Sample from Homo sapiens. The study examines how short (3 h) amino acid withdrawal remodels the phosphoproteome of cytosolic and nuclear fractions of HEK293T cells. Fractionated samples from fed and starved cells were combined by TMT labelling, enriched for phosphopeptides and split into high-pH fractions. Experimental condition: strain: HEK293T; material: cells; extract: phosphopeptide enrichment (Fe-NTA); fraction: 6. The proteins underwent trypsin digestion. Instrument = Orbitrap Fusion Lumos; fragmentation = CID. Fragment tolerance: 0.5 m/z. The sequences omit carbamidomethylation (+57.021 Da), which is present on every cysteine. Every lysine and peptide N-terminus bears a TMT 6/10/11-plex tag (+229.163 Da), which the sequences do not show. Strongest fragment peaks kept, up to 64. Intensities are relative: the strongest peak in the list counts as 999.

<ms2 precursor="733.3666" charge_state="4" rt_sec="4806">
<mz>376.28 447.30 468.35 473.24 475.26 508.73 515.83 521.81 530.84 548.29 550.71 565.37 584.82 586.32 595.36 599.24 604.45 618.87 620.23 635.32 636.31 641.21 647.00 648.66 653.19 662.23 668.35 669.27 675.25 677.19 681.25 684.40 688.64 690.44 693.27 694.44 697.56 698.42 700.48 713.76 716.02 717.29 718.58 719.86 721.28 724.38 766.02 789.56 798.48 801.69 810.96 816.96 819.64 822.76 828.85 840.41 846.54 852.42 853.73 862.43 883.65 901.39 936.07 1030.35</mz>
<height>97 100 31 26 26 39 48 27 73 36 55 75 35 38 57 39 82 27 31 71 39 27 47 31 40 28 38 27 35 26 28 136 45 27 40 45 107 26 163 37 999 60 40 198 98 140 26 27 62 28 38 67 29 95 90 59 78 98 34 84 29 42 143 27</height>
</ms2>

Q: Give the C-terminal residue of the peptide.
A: Lysine, symbol K.

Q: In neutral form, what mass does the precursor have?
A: In daltons, 2929.437, from (m/z − 1.00728) × 4.

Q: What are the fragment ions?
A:
- y1, 376.28
- y2, 447.30
- y3, 548.29
- b4-H3PO4, 595.36
- y9++, 604.45
- y4, 635.32
- b4, 693.27
- b13++, 862.43
- b14++, 936.07

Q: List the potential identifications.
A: T(ph)PQGPPEIYSDTQFPSLQSTAK
P(correct): 99%

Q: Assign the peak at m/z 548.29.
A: Peak m/z 548.29 -> y3: the last 3 residues (TAK), charge 1+.

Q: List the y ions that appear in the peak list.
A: y1, y2, y3, y4 and y9.

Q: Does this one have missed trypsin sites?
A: None were missed.